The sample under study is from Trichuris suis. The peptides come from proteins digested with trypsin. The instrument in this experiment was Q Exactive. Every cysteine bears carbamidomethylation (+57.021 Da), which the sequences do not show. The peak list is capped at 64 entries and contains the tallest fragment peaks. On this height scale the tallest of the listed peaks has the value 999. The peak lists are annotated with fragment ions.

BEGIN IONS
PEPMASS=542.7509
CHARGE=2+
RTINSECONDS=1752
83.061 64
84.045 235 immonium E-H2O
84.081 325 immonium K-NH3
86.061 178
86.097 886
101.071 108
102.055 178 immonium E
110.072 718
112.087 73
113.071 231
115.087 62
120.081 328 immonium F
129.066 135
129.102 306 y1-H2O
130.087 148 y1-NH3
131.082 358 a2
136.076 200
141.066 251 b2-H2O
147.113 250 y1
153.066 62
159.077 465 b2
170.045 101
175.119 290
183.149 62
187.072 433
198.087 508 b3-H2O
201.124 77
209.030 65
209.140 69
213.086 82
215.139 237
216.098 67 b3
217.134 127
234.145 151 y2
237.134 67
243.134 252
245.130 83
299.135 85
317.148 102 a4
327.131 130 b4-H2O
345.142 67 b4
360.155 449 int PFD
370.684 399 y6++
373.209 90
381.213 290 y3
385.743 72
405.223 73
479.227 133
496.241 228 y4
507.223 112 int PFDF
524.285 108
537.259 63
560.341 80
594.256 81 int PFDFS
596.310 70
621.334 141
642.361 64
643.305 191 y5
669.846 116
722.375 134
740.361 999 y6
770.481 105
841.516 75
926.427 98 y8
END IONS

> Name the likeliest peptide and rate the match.
GTGEPFDFSK - 0.99

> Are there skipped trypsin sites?
None.

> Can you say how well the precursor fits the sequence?
The mass error is 0.0 ppm, as the calculated m/z is 542.7509.

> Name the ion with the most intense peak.
The identity of the m/z 740.361 peak is y6: the last 6 residues (PFDFSK), charge 1+.

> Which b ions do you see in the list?
b2, b3 and b4.